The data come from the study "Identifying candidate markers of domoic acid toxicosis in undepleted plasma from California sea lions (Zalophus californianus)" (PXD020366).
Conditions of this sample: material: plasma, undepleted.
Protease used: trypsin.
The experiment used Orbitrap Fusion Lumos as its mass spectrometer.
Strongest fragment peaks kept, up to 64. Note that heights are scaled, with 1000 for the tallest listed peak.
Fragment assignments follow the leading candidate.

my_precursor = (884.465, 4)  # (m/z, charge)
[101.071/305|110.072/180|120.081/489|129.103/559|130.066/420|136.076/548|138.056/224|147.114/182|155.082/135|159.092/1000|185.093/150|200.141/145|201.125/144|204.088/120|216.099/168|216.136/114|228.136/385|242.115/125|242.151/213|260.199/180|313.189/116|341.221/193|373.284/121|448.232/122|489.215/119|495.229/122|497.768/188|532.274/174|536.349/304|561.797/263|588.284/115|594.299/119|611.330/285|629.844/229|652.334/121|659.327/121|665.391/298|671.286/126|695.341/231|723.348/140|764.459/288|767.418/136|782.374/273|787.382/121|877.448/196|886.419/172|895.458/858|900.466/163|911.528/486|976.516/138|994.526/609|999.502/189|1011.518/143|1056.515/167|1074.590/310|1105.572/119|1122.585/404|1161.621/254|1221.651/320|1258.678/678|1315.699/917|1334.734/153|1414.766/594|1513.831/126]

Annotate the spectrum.
imm(Q) (101.071) | imm(F) (120.081) | y1-H2O (129.103) | imm(Y) (136.076) | y1 (147.114) | int GP (155.082) | imm(W) (159.092) | int PS (185.093) | int VQ-CO (200.141) | int SL (201.125) | int SQ (216.099) | int SK (216.136) | int VQ (228.136) | int GPS (242.115) | int IQ (242.151) | y2 (260.199) | int IQA (313.189) | int LVQ (341.221) | y3 (373.284) | b8(2+) (448.232) | int SSQW (489.215) | int PSYF (495.229) | b9(2+) (497.768) | b5 (532.274) | y4 (536.349) | b10(2+) (561.797) | int PSYFV (594.299) | b11(2+) (611.330) | y10(2+) (629.844) | y5 (665.391) | b6 (695.341) | y6 (764.459) | b14(2+) (767.418) | b7 (782.374) | b8-H2O (877.448) | b8 (895.458) | y7 (911.528) | b9-H2O (976.516) | b9 (994.526) | b18(2+) (1011.518) | y8 (1074.590) | b10-NH3 (1105.572) | b10 (1122.585) | y9 (1161.621) | b11 (1221.651) | y10 (1258.678) | y11 (1315.699) | b12 (1334.734) | y12 (1414.766) | y13 (1513.831)

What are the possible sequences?
STSKQYSLVQVIQASSQWVVGPSYFVEYLIK (very strong)